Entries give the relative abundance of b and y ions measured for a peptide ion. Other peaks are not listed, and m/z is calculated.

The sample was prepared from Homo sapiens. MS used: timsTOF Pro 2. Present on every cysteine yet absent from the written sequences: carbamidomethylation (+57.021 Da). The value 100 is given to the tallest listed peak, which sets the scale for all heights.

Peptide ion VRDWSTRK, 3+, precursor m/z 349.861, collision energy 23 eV
	ion 256.177: 24 b_2
	ion 371.204: 49 b_3
	ion 404.262: 17 y_3
	ion 474.754: 18 y_7++
	ion 491.294: 100 y_4
	ion 557.283: 7 b_4
	ion 792.400: 14 y_6

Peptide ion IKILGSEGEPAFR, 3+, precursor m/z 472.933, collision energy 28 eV
	ion 245.642: 58 y_4++
	ion 322.187: 30 y_2
	ion 355.270: 11 b_3
	ion 393.224: 74 y_3
	ion 490.277: 100 y_4
	ion 525.376: 24 b_5
	ion 676.341: 45 y_6
	ion 798.472: 13 b_8
	ion 1175.605: 80 y_11

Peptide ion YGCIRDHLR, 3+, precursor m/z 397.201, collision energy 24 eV
	ion 288.203: 13 y_2
	ion 348.699: 28 y_5++
	ion 405.241: 27 y_6++
	ion 425.262: 49 y_3
	ion 485.256: 54 y_7++
	ion 513.767: 100 y_8++
	ion 540.289: 16 y_4

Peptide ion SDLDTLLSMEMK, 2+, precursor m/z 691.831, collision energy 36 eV
	ion 431.177: 100 b_4
	ion 532.225: 13 b_5
	ion 538.236: 22 y_4
	ion 625.268: 38 y_5
	ion 738.352: 40 y_6
	ion 851.437: 31 y_7
	ion 952.484: 25 y_8
	ion 1067.511: 31 y_9
	ion 1180.595: 32 y_10

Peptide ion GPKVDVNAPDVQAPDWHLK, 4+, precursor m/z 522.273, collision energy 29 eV
	ion 260.197: 38 y_2
	ion 283.176: 62 b_3
	ion 382.245: 24 b_4
	ion 397.256: 58 y_3
	ion 398.211: 51 y_6++
	ion 433.730: 25 y_7++
	ion 497.272: 43 b_5
	ion 583.335: 21 y_4
	ion 596.340: 12 b_6
	ion 698.362: 18 y_5
	ion 710.383: 100 b_7
	ion 781.420: 42 b_8
	ion 795.407: 36 y_14++
	ion 795.415: 46 y_6
	ion 866.452: 11 y_7
	ion 994.510: 46 y_8

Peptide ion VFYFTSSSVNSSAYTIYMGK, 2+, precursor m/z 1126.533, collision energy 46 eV
	ion 335.175: 23 y_3
	ion 410.207: 72 b_3
	ion 498.238: 100 y_4
	ion 557.276: 45 b_4
	ion 611.322: 50 y_5
	ion 658.324: 11 b_5
	ion 712.370: 19 y_6
	ion 745.356: 9 b_6
	ion 875.433: 24 y_7
	ion 919.420: 17 b_8
	ion 946.470: 36 y_8
	ion 1018.488: 36 b_9
	ion 1120.534: 31 y_10
	ion 1219.563: 10 b_11
	ion 1234.577: 8 y_11
	ion 1420.678: 8 y_13
	ion 1507.710: 9 y_14
	ion 1594.742: 9 y_15
	ion 1695.789: 13 y_16

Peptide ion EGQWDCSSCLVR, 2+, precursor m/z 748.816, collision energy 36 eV
	ion 274.187: 44 y_2
	ion 315.130: 54 b_3
	ion 387.271: 19 y_3
	ion 501.209: 54 b_4
	ion 547.302: 22 y_4
	ion 616.236: 49 b_5
	ion 721.366: 9 y_6
	ion 776.267: 10 b_6
	ion 881.397: 19 y_7
	ion 996.424: 100 y_8
	ion 1182.503: 47 y_9

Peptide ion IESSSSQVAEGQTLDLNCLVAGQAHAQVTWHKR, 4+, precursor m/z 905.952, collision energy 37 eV
	ion 504.230: 45 b_5
	ion 709.874: 37 y_12++
	ion 719.321: 80 b_7
	ion 745.392: 46 y_13++
	ion 794.926: 43 y_14++
	ion 818.389: 70 b_8
	ion 851.468: 91 y_15++
	ion 931.484: 57 y_16++
	ion 954.527: 27 y_7
	ion 988.505: 46 y_17++
	ion 1018.469: 100 b_10
	ion 1102.561: 37 y_19++
	ion 1209.627: 18 y_21++
	ion 1402.206: 80 y_25++

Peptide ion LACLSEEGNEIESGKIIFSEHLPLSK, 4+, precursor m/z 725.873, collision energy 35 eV
	ion 345.159: 65 b_3
	ion 347.229: 100 y_3
	ion 444.282: 55 y_4
	ion 458.243: 46 b_4
	ion 529.287: 44 y_9++
	ion 545.275: 40 b_5
	ion 557.366: 52 y_5
	ion 585.830: 35 y_10++
	ion 778.446: 26 y_14++
	ion 803.360: 32 b_7
	ion 823.467: 42 y_7
	ion 899.509: 21 y_16++
	ion 910.499: 80 y_8
	ion 922.459: 42 b_17++
	ion 974.425: 10 b_9
	ion 1021.052: 40 y_18++
	ion 1049.563: 10 y_19++
	ion 1057.568: 11 y_9
	ion 1103.467: 10 b_10
	ion 1114.084: 43 y_20++
	ion 1170.652: 25 y_10
	ion 1222.121: 80 y_22++
	ion 1283.736: 21 y_11

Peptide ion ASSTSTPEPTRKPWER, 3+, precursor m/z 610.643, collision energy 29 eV
	ion 535.299: 36 y_8++
	ion 587.294: 23 y_4
	ion 599.820: 21 y_9++
	ion 648.346: 88 y_10++
	ion 698.870: 47 y_11++
	ion 715.389: 37 y_5
	ion 742.386: 100 y_12++
	ion 792.910: 41 y_13++
	ion 836.426: 40 y_14++
	ion 879.942: 44 y_15++

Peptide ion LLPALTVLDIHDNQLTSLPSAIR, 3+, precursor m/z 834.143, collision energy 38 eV
	ion 508.349: 70 b_5
	ion 543.319: 100 y_10++
	ion 543.325: 81 y_5
	ion 656.409: 46 y_6
	ion 726.384: 44 y_13++
	ion 743.441: 46 y_7
	ion 782.926: 95 y_14++
	ion 844.489: 34 y_8
	ion 896.981: 56 y_16++
	ion 946.515: 46 y_17++
	ion 957.573: 26 y_9
	ion 979.552: 12 b_18++
	ion 997.039: 65 y_18++
	ion 1053.581: 61 y_19++
	ion 1085.631: 77 y_10
	ion 1089.100: 56 y_20++
	ion 1137.626: 57 y_21++
	ion 1199.674: 40 y_11
	ion 1314.701: 15 y_12
	ion 1451.760: 27 y_13